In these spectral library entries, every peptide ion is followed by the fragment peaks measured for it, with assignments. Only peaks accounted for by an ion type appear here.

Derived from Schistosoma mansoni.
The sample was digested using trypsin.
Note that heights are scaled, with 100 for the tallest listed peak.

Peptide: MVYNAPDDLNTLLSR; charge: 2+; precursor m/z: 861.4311
136.076 37 immonium Y
173.128 7 internal LS-CO
175.119 14 y1
197.128 3 internal TL-H2O
201.123 9 internal LS
203.121 22 a2
215.139 4 internal TL
231.116 14 b2
262.151 4 y2
278.113 17 internal YN
311.172 2 internal LNT-H2O
328.114 5 internal PDD
329.183 2 internal LNT
349.151 12 internal YNA
358.209 1 y3-NH3
375.233 5 y3
377.181 3 internal VYN
394.179 3 b3
488.320 4 y4
572.302 4 y10²⁺
579.256 6 b5
589.367 3 y5
703.410 6 y6
816.494 22 y7
931.521 20 y8
1029.524 2 y9-NH3
1046.551 10 y9
1126.582 4 y10-NH3
1143.597 100 y10
1214.638 18 y11
1311.644 2 y12-NH3
1312.659 3 y12-NH3 isotope
1328.678 15 y12
1474.721 1 y13-NH3
1491.735 4 y13
Reliability: 99%